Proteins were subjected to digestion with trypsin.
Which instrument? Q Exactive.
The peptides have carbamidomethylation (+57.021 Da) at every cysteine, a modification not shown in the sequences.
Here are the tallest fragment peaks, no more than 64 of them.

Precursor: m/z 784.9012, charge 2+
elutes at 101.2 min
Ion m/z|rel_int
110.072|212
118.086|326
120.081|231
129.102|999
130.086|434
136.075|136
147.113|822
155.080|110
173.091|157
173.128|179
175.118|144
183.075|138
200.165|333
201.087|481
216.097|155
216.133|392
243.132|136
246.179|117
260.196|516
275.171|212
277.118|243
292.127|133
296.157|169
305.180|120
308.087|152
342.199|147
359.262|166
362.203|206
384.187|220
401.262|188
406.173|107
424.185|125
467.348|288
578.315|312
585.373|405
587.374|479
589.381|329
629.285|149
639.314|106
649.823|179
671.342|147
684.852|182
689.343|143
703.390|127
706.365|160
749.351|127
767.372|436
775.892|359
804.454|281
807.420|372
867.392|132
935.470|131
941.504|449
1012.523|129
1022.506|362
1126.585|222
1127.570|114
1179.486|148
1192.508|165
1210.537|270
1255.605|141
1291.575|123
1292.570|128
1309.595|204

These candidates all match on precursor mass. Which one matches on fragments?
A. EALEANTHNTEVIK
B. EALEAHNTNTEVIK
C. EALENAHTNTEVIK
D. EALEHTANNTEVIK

The answer is C, EALENAHTNTEVIK.

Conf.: 99%
Peak identities:
147.113  y1
260.196  y2
359.262  y3
703.390  y6
804.454  y7
941.504  y8
1012.523  y9
1126.585  y10
1255.605  y11
684.852  y12^2
201.087  b2
1210.537  b11
1309.595  b12
129.102  y1-H2O
130.086  y1-NH3
183.075  b2-H2O
296.157  b3-H2O
1192.508  b11-H2O
1291.575  b12-H2O
1292.570  b12-NH3
173.091  a2
775.892  precursor-H2O^2
342.199  internal EVI
110.072  Imm-H